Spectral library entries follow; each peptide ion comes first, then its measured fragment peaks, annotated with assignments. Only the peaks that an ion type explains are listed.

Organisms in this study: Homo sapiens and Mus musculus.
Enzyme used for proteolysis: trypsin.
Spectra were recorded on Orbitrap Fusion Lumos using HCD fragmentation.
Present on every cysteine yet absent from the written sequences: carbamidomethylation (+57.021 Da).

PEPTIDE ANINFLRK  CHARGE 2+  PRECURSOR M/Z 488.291
147.11,0.07 y1+
158.09,0.03 a2+
169.06,0.14 b2-NH3+
186.09,0.53 b2+
200.14,0.09 internal NI-CO
228.13,0.06 internal NI
271.18,0.02 a3+
299.17,0.06 b3+
303.21,0.07 y2+
339.21,0.04 y5++
387.24,0.02 y6-NH3++
395.75,0.27 y6++
396.19,0.02 b4-NH3+
416.30,0.13 y3+
444.26,0.05 y7-NH3++
452.77,0.20 y7++
479.78,0.17 prec-NH3++
531.30,0.03 internal NFLR
560.28,0.02 b5+
563.37,0.31 y4+
660.38,0.19 y5-NH3+
677.41,1.00 y5+
773.47,0.07 y6-NH3+
790.49,0.53 y6+
829.47,0.04 b7+
887.51,0.02 y7-NH3+
904.54,0.05 y7+
Estimated confidence: 99%

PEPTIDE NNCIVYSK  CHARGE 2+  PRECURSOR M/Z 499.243
147.11,0.34 y1+
212.07,0.31 b2-NH3+
216.13,0.13 y2-H2O+
229.09,0.27 b2+
234.15,0.67 y2+
274.12,0.12 internal CI
372.10,0.15 b3-NH3+
373.19,0.14 internal CIV
379.20,0.08 y3-H2O+
389.12,0.22 b3+
397.21,0.94 y3+
490.73,0.18 prec-NH3++
496.28,1.00 y4+
609.36,0.67 y5+
769.39,0.83 y6+
866.41,0.10 y7-NH3+
883.43,0.22 y7+
Estimated confidence: 99%

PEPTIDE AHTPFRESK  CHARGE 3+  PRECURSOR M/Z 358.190
147.11,0.27 y1+
173.09,0.22 y3-H2O++
181.11,0.36 a2+
209.10,1.00 b2+
216.13,0.09 y2-H2O+
234.15,0.31 y2+
310.15,0.16 b3+
373.20,0.11 y6-H2O++
382.21,0.87 y6++
401.23,0.10 internal PFR
420.21,0.08 b7++
432.73,0.26 y7++
492.26,0.12 y8-H2O++
502.27,0.17 internal TPFR
530.27,0.13 internal PFRE
617.30,0.13 internal PFRES
648.35,0.11 y5-H2O+
649.34,0.11 y5-NH3+
666.36,0.50 y5+
763.41,0.45 y6+
Estimated confidence: 99%

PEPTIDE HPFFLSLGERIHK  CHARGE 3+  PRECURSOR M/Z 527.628
147.11,0.35 y1+
183.11,0.18 internal LS-H2O
201.12,0.47 internal LS
217.13,0.30 internal PF-CO
235.12,0.68 b2+
245.13,0.27 internal PF
267.15,0.10 internal FF-CO
295.14,0.10 internal FF
364.18,0.20 b3-H2O+
392.20,0.26 internal PFF
481.94,0.23 y12+++
521.63,1.00 prec-H2O+++
591.34,0.12 y10-H2O++
640.85,0.11 b11-NH3++
649.36,0.17 b11++
649.86,0.17 b11++ 13C
664.88,0.12 y11-H2O++
673.88,0.34 y11++
708.88,0.43 b12-H2O++
711.36,0.19 b6-H2O+
717.89,0.43 b12++
718.39,0.45 b12++ 13C
721.41,0.12 y6-H2O+
722.41,0.87 y12++
729.37,0.11 b6+
739.42,0.54 y6+
852.50,0.17 y7+
921.52,0.10 y8-H2O+
939.54,0.42 y8+
1052.62,0.17 y9+
1199.69,0.14 y10+
Estimated confidence: 99%